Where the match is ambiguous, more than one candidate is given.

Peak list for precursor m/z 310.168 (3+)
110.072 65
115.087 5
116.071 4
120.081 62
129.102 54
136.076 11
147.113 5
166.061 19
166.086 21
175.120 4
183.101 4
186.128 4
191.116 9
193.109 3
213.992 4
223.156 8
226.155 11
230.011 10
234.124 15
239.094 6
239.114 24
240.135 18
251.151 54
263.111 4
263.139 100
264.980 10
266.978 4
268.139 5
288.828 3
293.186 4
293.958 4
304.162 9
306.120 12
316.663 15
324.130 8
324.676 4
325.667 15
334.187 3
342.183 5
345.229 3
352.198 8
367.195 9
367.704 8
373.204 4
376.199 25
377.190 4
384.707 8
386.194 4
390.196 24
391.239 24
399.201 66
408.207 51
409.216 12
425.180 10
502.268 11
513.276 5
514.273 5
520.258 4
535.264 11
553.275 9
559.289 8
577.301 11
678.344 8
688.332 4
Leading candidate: IHTGEKPF 0.65 / LHTGEKPF 0.30
Mass alone cannot separate the I and L versions.
Neutral mass: 927.482 Da
Peak assignments for the first candidate: imm. H = 110.072, imm. F = 120.081, y1 = 166.086, a2 = 223.156, int(KP) = 226.155, int(HT) = 239.114, b2 = 251.151, y2 = 263.139, parent-H2O+++ = 304.162, b6-H2O++ = 324.676, b3-H2O = 334.187, b3 = 352.198, b7-H2O++ = 373.204, y3 = 391.239, y7-H2O++ = 399.201, y7++ = 408.207, b4 = 409.216, int(HTGE) = 425.180, y4-H2O = 502.268, b5-H2O = 520.258, y5-H2O = 559.289, y5 = 577.301, y6 = 678.344

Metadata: In terms of species, the sample is from Homo sapiens. These are HCD spectra.